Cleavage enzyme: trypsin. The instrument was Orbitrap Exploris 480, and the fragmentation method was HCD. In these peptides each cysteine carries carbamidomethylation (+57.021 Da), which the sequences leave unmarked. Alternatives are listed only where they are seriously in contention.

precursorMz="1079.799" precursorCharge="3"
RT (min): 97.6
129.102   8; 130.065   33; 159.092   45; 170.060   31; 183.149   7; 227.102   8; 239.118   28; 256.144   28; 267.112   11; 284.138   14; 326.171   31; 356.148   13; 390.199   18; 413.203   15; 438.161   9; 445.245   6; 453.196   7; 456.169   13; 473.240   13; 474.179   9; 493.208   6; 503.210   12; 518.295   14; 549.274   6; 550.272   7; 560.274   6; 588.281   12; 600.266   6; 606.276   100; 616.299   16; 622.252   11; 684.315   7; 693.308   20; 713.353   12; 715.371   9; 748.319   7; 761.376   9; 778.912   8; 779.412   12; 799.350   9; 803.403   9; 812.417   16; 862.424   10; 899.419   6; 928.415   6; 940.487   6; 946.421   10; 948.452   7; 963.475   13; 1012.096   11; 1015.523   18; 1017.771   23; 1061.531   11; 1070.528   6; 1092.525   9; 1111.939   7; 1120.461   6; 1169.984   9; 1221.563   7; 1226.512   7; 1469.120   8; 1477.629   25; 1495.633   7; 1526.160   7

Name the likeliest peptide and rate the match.
WPPEEFLVQEDEQDNCEETTNEKKDQ
Certainty: 99%

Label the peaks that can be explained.
159.092  imm W
256.144  a2
284.138  b2
356.148  internal PEE
390.199  y3
453.196  internal PPEE
473.240  y8-18^2+
503.210  internal PEEF
518.295  y4
600.266  internal PPEEF
616.299  internal PEEFL
713.353  internal PPEEFL
715.371  internal PEEFLV
748.319  y12^2+
761.376  y6
862.424  y7
899.419  b7
963.475  y8
1017.771  y25^3+
1092.525  y9
1111.939  y18-17^2+
1120.461  y18^2+
1169.984  y19^2+
1221.563  y10
1226.512  y20^2+
1469.120  y24-17^2+
1477.629  y24^2+
1495.633  y12
1526.160  y25^2+